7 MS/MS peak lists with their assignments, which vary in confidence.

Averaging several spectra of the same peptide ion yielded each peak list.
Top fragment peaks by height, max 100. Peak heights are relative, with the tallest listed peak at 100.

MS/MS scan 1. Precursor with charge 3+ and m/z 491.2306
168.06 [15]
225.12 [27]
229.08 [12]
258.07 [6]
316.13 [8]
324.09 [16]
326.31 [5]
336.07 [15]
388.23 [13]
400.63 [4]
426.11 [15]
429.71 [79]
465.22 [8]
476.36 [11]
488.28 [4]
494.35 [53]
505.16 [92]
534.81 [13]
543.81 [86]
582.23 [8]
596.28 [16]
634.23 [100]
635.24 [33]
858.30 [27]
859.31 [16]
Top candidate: QGSIVESHEGDASR, probability 0.90
Modifications: none
Calculated monoisotopic mass: 1470.6699 Da
Explained intensity: 83%
Cleavages seen: 7 of 13
Peak labels:
634.23 → y6
505.16 → y5
543.81 → y10(2+)
429.71 → y8(2+) or y12(3+)
494.35 → y9(2+)
635.24 → y6 M+1
858.30 → y8
596.28 → b6-18
859.31 → y8 M+1
324.09 → y9-18(3+) or y9-17(3+)
168.06 → b2-18
534.81 → y10-18(2+)
316.13 → y3-17
258.07 → y7(3+)
400.63 → y11(3+)
488.28 → y5-17

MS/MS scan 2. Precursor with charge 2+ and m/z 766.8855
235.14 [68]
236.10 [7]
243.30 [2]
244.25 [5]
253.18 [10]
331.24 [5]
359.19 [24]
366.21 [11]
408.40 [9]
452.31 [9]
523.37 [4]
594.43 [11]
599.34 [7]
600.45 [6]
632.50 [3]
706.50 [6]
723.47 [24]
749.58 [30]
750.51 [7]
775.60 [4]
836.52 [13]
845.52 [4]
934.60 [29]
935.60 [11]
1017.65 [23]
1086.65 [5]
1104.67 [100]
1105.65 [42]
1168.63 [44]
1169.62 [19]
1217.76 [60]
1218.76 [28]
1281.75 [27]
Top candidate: NHLSM[Oxidation]VAFNNITR, probability 0.90
Modifications: oxidation on M5
Calculated monoisotopic mass: 1531.7565 Da
Explained intensity: 33%
Cleavages seen: 4 of 12
Peak labels:
235.14 → b2-17
1168.63 → y10
934.60 → y8
1281.75 → y11
1169.62 → y10 M+1
935.60 → y8 M+1
452.31 → b4
599.34 → b5
632.50 → y11-18(2+)

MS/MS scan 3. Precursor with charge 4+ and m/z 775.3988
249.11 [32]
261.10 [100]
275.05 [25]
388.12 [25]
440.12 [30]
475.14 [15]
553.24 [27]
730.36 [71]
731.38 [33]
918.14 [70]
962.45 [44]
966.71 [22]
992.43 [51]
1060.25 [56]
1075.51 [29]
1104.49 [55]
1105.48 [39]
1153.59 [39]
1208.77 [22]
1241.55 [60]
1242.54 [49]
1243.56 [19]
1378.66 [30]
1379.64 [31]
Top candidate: LFEYLQANGLNFPVIHHIN[Deamidated]FPETIDR, probability 0.40 / LFEYLQAN[Deamidated]GLNFPVIHHINFPETIDR, probability 0.40 / LFEYLQANGLN[Deamidated]FPVIHHINFPETIDR, probability 0.05
The peaks do not settle the modification site.
Peak labels, taking the likeliest candidate:
261.10 → b2
730.36 → y6
1060.25 → y18(2+)
992.43 → y8
1242.54 → y10
962.45 → b8-17
1105.48 → y9
731.38 → y6 M+1
1379.64 → y11
553.24 → b4
966.71 → y16-18(2+)
1208.77 → y21-17(2+)
1243.56 → y10 M+1

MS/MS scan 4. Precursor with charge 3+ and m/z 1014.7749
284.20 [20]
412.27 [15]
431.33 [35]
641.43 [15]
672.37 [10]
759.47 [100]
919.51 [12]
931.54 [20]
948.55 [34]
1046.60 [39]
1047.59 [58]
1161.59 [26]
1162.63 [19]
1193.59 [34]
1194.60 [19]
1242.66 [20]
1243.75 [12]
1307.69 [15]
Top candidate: LQFHDC[Carbamidomethyl]FVNGC[Carbamidomethyl]DGSVLM[Oxidation]DATPTMPGEK, probability 0.90
Modifications: carbamidomethylation on C6, carbamidomethylation on C11 and oxidation on M17
Calculated monoisotopic mass: 3041.3028 Da
Explained intensity: 75%
Cleavages seen: 8 of 26
Peak labels:
759.47 → y7
1047.59 → b8
1046.60 → y10
1193.59 → y11
948.55 → b7
1161.59 → b9
931.54 → y9
1194.60 → y11 M+1
1162.63 → b9 M+1
412.27 → y4-18
641.43 → b5

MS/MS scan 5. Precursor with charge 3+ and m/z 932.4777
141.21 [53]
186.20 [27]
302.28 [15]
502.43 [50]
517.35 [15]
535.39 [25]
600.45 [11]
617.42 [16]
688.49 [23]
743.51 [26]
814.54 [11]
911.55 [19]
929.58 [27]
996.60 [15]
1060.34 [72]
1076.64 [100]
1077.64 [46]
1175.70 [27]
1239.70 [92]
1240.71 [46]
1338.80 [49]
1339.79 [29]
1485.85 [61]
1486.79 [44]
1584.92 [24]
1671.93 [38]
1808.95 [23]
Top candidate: PAAAAPPTPAAAHSVFVYGSLMADEVVR, probability 0.90
Modifications: none
Calculated monoisotopic mass: 2794.4112 Da
Explained intensity: 82%
Cleavages seen: 11 of 27
Peak labels:
1076.64 → y10
1239.70 → y11
1060.34 → y20(2+)
1485.85 → y13
141.21 → a2
502.43 → y4
1338.80 → y12
1240.71 → y11 M+1
1077.64 → y10 M+1
1486.79 → y13 M+1
1671.93 → y15
1339.79 → y12 M+1
743.51 → y13(2+)
1584.92 → y14
1808.95 → y16
688.49 → y6
617.42 → y5
600.45 → y5-17

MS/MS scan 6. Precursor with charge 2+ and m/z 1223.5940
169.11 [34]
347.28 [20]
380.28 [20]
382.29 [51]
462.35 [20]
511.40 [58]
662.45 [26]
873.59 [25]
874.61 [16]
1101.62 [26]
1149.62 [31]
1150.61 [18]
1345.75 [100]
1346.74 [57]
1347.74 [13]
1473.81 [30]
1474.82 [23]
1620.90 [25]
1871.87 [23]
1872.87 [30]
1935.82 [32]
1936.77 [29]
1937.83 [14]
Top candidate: PAAGITPAM[Oxidation]FGAPVTEQEAEDLSK, probability 0.90
Modifications: oxidation on M9
Calculated monoisotopic mass: 2445.1734 Da
Explained intensity: 80%
Cleavages seen: 9 of 23
Peak labels:
1345.75 → y12
511.40 → b6
1346.74 → y12 M+1
382.29 → a5
169.11 → b2
1935.82 → y18
1149.62 → y10
1473.81 → y14
1936.77 → y18 M+1
1101.62 → b12
662.45 → y6
1620.90 → y15
1474.82 → y14 M+1
347.28 → y3
462.35 → y4
1150.61 → y10 M+1

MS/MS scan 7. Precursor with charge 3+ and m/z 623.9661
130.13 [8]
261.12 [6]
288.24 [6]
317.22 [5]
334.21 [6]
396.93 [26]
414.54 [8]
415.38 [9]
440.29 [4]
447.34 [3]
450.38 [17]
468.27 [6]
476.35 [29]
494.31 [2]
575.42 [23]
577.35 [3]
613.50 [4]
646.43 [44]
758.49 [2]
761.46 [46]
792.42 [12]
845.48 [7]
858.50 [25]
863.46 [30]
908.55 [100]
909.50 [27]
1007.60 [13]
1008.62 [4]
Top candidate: QSHNPGGNAVFDAVTEAR, probability 0.90
Modifications: none
Calculated monoisotopic mass: 1868.8765 Da
Explained intensity: 81%
Cleavages seen: 7 of 17
Peak labels:
908.55 → y8
761.46 → y7
646.43 → y6
863.46 → b9
476.35 → y4
909.50 → y8 M+1
396.93 → b8(2+)
575.42 → y5
450.38 → b4-17
1007.60 → y9
792.42 → b8
845.48 → b9-18
288.24 → y5(2+)
1008.62 → y9 M+1

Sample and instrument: The sample was prepared from Zea mays. For these spectra the fragmentation method was HCD. MS2 resolution: low (0.5 m/z tolerance).